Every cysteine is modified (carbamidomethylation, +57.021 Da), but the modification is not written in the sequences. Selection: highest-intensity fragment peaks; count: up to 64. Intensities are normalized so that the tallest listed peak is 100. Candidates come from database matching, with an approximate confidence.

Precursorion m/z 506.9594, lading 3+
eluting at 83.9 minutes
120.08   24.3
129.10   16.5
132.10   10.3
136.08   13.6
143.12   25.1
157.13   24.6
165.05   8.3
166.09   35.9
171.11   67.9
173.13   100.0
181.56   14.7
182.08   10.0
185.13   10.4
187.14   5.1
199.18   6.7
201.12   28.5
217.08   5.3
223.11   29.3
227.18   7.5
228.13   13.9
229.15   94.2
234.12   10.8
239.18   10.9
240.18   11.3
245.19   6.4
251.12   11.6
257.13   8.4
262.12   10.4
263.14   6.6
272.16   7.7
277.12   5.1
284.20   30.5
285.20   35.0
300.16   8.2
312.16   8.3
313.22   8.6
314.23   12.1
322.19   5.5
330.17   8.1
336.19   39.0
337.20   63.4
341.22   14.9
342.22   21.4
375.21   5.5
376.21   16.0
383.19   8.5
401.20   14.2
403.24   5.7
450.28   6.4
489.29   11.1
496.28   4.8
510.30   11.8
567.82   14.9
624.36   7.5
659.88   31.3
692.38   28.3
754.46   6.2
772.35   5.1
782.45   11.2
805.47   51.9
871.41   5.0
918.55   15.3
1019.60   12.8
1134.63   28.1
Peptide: SIAIDTIINQKRF
Confidence in the match: secure
Other contenders: n/a
Matched intensity: 39% | Bonds covered: 10 of 12 | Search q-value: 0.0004 | Order not fixed by the main ion series: S1-I2, N9-Q10
Explained peaks: 166.09: y(1); 322.19: y(2); 450.28: y(3); 692.38: y(5); 805.47: y(6); 403.24: y(6) 2+; 918.55: y(7); 1019.60: y(8); 510.30: y(8) 2+; 1134.63: y(9); 567.82: y(9) 2+; 624.36: y(10) 2+; 659.88: y(11) 2+; 201.12: b(2); 272.16: b(3); 173.13: a(2); 300.16: internal-AID; 312.16: internal-IDT-H2O; 330.17: internal-IDT; 341.22: internal-IIN; 401.20: internal-AIDT; 120.08: F immonium

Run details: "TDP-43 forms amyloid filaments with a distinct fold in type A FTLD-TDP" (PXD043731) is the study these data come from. The biological source of the sample is Homo sapiens. Protein digestion was performed with chymotrypsin. Instrument: Orbitrap Eclipse; fragmentation: HCD.